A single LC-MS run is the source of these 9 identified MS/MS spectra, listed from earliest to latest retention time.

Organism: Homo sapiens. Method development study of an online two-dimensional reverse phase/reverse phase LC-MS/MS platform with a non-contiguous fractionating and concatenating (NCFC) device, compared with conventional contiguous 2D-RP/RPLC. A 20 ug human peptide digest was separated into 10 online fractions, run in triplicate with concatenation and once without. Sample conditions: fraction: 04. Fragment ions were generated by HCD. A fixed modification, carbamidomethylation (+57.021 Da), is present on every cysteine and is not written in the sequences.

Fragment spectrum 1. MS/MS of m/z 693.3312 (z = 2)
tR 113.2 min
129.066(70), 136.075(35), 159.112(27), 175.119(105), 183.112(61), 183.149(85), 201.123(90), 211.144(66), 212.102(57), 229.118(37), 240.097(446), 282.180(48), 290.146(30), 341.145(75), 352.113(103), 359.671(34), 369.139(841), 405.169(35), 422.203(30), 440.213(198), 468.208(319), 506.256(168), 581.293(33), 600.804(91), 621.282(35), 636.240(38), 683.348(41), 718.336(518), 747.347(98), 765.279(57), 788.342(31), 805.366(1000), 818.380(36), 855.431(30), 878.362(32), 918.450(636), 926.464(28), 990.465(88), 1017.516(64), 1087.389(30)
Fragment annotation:
ion	m/z
y1+	175.119
int IS-H2O	183.112
int IS	201.123
a2+	212.102
int EV	229.118
b2+	240.097
a3+	341.145
b3-NH3+	352.113
y6++	359.671
b3+	369.139
a4+	440.213
b4+	468.208
y4+	506.256
b5+	581.293
y5+	621.282
y6+	718.336
y7-NH3+	788.342
y7+	805.366
y8+	918.450
y9+	1017.516
Sequences that fit:
1) [Gln->pyro-Glu]-QQEVISPDTTER 0.99
Modifications: cyclisation to pyroglutamate on the N-terminus
Calculated mass: 1384.6470 Da
Precursor neutral mass: 1384.648 Da

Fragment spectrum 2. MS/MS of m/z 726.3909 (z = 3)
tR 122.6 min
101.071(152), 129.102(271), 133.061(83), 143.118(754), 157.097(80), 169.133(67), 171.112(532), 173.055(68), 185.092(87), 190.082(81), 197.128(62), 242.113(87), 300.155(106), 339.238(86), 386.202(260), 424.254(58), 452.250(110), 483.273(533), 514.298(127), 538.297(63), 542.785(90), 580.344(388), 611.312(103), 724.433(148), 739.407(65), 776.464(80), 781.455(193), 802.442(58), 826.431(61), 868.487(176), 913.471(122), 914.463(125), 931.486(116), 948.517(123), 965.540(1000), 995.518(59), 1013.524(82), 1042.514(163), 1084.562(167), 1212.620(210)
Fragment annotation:
ion	m/z
immonium Q	101.071
int VG-CO	129.102
y1+	133.061
a2+	143.118
int VG	157.097
int PV-CO	169.133
b2+	171.112
y2-NH3+	173.055
int PS	185.092
y2+	190.082
int PV	197.128
int PSG	242.113
b3+	300.155
int KPL	339.238
y4+	386.202
int PSGPL	452.250
y10++	483.273
y5+	514.298
y11-H2O++	538.297
b11++	542.785
int PSGPLK	580.344
int PLSNAQ	611.312
y7+	724.433
y8+	781.455
y9+	868.487
y10-NH3+	948.517
y10+	965.540
b10-H2O+	995.518
b10+	1013.524
b11+	1084.562
b12+	1212.620
Sequences that fit:
1) AVESSKPLSNAQPSGPLKPVGN 0.99
Modifications: none
Calculated mass: 2176.1488 Da
Precursor neutral mass: 2176.151 Da

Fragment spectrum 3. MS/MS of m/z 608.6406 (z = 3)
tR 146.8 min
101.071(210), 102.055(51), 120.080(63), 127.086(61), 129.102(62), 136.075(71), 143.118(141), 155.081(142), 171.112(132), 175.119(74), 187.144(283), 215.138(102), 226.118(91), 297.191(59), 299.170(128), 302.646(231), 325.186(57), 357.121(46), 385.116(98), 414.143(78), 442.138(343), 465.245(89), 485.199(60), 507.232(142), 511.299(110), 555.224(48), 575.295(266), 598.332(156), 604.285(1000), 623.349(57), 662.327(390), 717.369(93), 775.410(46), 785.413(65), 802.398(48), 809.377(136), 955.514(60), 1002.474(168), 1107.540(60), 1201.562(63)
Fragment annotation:
ion	m/z
immonium Q	101.071
immonium E	102.055
a2+	143.118
b2+	171.112
y1+	175.119
int PGA	226.118
b3+	299.170
y6++	302.646
int VQP	325.186
y5+	507.232
y6+	604.285
b7+	623.349
y7+	717.369
b12+	1107.540
y12+	1201.562
Sequences that fit:
1) AVQPGAVGPSNELPGMSGR 0.90
Modifications: none
Calculated mass: 1822.8996 Da
Precursor neutral mass: 1822.900 Da

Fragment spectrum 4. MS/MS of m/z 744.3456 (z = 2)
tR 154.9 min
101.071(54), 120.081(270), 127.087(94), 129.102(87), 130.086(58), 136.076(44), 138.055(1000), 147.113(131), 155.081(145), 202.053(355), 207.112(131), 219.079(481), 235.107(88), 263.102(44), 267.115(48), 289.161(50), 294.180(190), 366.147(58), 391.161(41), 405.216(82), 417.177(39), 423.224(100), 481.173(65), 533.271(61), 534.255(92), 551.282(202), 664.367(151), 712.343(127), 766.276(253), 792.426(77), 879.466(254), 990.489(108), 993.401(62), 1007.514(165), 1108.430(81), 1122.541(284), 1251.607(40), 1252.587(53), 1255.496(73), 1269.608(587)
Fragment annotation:
ion	m/z
immonium Q	101.071
immonium F	120.081
y1-H2O+	129.102
y1-NH3+	130.086
y1+	147.113
b2+	219.079
int FD-CO	235.107
int FD	263.102
y2+	294.180
b3+	366.147
int FDQ	391.161
y3-H2O+	405.216
y3+	423.224
b4+	481.173
y4-H2O+	533.271
y4-NH3+	534.255
y4+	551.282
y5+	664.367
y6+	792.426
y8-NH3+	990.489
y8+	1007.514
y9+	1122.541
y10-H2O+	1251.607
y10-NH3+	1252.587
y10+	1269.608
Sequences that fit:
1) SMFDQSQIQEFK 0.99
Modifications: none
Calculated mass: 1486.6762 Da
Precursor neutral mass: 1486.677 Da

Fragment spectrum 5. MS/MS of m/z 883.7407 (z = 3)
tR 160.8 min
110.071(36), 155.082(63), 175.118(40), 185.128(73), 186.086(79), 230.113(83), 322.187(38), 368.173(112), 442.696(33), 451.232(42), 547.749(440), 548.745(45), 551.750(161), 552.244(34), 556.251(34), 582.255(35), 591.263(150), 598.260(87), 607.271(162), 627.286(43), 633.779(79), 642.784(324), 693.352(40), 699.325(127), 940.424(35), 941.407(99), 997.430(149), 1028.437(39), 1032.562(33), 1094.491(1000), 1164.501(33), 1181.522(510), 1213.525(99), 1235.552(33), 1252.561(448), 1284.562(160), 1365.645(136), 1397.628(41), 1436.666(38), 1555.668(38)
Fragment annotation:
ion	m/z
immonium H	110.071
int PG	155.082
y1+	175.118
int AL	185.128
int GQ	186.086
y2+	322.187
b3+	368.173
b9++	442.696
y3+	451.232
y9++	547.749
b5+	556.251
y10-H2O++	582.255
y10++	591.263
b13-H2O++	598.260
b13++	607.271
b6+	627.286
b14-H2O++	633.779
b14++	642.784
y5+	693.352
b15++	699.325
y7+	940.424
b10+	941.407
y8+	997.430
b11+	1028.437
y9+	1094.491
b24++	1164.501
y10+	1181.522
b13+	1213.525
y11-NH3+	1235.552
y11+	1252.561
b14+	1284.562
y12+	1365.645
b15+	1397.628
y13+	1436.666
Sequences that fit:
1) VMHTSAGAEGSGQALASPGSCLEEFR 0.99
Modifications: only the fixed ones
Calculated mass: 2648.1959 Da
Precursor neutral mass: 2648.200 Da

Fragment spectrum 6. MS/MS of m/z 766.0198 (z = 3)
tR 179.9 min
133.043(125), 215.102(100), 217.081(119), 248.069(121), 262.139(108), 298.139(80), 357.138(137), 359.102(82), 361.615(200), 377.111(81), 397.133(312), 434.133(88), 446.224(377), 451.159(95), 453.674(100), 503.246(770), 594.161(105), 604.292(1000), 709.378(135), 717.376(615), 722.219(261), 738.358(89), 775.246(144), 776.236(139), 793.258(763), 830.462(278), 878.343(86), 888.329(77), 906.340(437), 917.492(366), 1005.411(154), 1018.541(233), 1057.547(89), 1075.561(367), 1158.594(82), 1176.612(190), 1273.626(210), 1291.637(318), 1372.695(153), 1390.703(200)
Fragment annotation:
ion	m/z
a1+	133.043
y4-NH3++	215.102
int SE	217.081
b2+	248.069
y2+	262.139
int GPSD	357.138
b3-H2O+	359.102
b3+	377.111
b4+	434.133
y4+	446.224
y5+	503.246
b5+	594.161
y6+	604.292
y7+	717.376
b6+	722.219
b7-H2O+	775.246
b7-NH3+	776.236
b7+	793.258
y8+	830.462
a8+	878.343
b8-H2O+	888.329
b8+	906.340
y9+	917.492
b9+	1005.411
y10+	1018.541
y11-H2O+	1057.547
y11+	1075.561
y12-H2O+	1158.594
y12+	1176.612
y13-H2O+	1273.626
y13+	1291.637
y14-H2O+	1372.695
y14+	1390.703
Sequences that fit:
1) CSEGCQAIVDTGTSLITGPSDK 0.99
Modifications: only the fixed ones
Calculated mass: 2295.0359 Da
Precursor neutral mass: 2295.038 Da

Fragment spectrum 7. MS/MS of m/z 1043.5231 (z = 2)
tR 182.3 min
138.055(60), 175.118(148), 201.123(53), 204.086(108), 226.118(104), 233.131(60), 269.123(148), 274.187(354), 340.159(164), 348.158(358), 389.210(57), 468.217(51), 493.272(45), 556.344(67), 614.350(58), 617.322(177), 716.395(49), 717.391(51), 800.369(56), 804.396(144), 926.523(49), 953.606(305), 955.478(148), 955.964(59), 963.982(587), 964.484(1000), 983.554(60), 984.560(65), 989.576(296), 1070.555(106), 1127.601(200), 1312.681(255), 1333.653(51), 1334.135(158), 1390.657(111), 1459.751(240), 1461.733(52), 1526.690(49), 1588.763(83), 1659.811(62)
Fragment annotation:
ion	m/z
y1+	175.118
int APG	226.118
int PGN	269.123
y2+	274.187
int APGN	340.159
y3+	389.210
int PGNAQ	468.217
y5+	617.322
y6+	716.395
y8+	926.523
y19-NH3++	955.478
y19++	963.982
y19++ iso1	964.484
y9+	983.554
y9+ iso1	984.560
y11+	1127.601
y13+	1312.681
y14+	1459.751
Sequences that fit:
1) SAPGNAQFGQGSGPIVLDDVR via the M+1 peak 0.90
Modifications: none
Calculated mass: 2084.0287 Da
Precursor neutral mass: 2085.032 Da (M+1 peak)

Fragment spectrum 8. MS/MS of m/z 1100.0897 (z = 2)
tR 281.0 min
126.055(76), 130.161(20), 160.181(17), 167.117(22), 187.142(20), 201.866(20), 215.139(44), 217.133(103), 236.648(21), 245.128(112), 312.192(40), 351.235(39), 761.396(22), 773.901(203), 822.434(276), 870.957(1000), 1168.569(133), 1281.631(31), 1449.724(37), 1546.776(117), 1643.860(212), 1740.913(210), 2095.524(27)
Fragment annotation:
ion	m/z
a2+	187.142
b2+	215.139
int PF-CO	217.133
int PF	245.128
b3+	312.192
y7+	761.396
y14++	773.901
y15++	822.434
y16++	870.957
y10+	1168.569
y13+	1449.724
y14+	1546.776
y15+	1643.860
y16+	1740.913
Sequences that fit:
1) TLPFPPPPALPFYPASAYPR 0.90
Modifications: none
Calculated mass: 2198.1564 Da
Precursor neutral mass: 2198.165 Da

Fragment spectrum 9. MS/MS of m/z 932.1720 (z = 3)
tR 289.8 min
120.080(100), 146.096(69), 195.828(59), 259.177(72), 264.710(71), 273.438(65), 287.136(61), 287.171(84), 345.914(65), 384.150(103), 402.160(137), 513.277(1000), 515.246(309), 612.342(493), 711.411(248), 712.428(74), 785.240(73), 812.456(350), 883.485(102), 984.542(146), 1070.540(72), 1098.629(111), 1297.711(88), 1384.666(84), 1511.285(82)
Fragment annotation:
ion	m/z
b4+	287.136
b5-H2O+	384.150
b5+	402.160
y5+	513.277
b6+	515.246
y6+	612.342
y7+	711.411
y8+	812.456
y9+	883.485
y10+	984.542
b14+	1384.666
Sequences that fit:
1) GSAADIPINISETDLSLLTATVVPPSGR 0.90
Modifications: none
Calculated mass: 2793.4760 Da
Precursor neutral mass: 2793.494 Da